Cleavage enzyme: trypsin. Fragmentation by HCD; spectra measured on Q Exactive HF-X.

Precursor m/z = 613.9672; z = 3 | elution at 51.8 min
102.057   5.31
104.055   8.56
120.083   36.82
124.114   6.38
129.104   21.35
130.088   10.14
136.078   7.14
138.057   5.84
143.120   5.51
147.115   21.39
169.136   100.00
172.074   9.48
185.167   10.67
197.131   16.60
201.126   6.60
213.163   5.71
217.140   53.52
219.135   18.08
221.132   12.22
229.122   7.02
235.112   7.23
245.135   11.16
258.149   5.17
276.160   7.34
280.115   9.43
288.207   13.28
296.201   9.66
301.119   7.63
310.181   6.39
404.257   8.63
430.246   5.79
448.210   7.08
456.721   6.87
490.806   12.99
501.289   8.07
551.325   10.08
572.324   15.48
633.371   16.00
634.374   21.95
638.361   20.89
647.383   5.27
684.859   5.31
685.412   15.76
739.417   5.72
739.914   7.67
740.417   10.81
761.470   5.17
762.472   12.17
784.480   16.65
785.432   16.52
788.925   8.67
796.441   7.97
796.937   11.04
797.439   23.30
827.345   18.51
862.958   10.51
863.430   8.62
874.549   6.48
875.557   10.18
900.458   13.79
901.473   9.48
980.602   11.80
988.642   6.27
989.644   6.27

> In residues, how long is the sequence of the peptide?
Peptide length = 16 residues.

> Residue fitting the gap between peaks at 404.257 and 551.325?
The two peaks differ by 147.068; this matches phenylalanine (F), residue mass 147.068.

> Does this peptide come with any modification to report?
Modified: yes (oxidation on M2).

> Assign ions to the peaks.
102.06 is Imm-E | 104.06 is Imm-M | 120.08 is Imm-F | 129.10 is y(1)-18 | 130.09 is y(1)-17 | 147.12 is y(1) | 258.15 is internal SGL | 404.26 is y(4) | 551.33 is y(5) | 638.36 is y(6) | 785.43 is y(7) | 827.35 is b(7) | 900.46 is y(8)

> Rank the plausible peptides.
AM(+15.99)LHEDNLDFSFSGLK, 99%

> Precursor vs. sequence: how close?
The deviation from the calculated m/z of 613.9576 is +15.7 ppm.